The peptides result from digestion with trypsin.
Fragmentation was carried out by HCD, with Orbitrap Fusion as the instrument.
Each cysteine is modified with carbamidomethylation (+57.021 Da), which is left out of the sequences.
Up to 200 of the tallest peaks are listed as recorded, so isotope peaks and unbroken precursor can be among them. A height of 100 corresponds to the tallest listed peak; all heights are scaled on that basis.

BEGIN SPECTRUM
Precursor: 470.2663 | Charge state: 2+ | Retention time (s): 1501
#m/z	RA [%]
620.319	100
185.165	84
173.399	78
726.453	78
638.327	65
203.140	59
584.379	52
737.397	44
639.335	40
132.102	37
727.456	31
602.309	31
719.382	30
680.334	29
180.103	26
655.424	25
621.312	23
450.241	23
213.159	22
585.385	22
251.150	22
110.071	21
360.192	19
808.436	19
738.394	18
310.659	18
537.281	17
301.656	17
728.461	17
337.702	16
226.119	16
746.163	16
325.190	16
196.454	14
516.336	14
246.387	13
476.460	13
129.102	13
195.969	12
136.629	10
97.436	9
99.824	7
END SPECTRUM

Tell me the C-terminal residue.
It is leucine or isoleucine (L/I).

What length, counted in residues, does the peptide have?
Length: 10 residues.

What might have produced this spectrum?
HLAAGSTVAL (confident)

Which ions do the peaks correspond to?
132.102 is y1, 203.140 is y2, 251.150 is b2, 450.241 is b5, 537.281 is b6, 638.327 is b7, 737.397 is b8, 808.436 is b9, 620.319 is b7-H2O, 310.659 is b7-H2O 2+, 719.382 is b8-H2O, 360.192 is b8-H2O 2+, 110.071 is immonium H, 639.335 is b7 isotope, 738.394 is b8 isotope

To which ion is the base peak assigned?
The signal at m/z 620.319 is annotated b7-H2O: the first 7 residues (HLAAGST), charge 1+ after loss of water.

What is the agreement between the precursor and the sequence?
Taking 470.2665 as the calculated m/z, the error equals -0.5 ppm.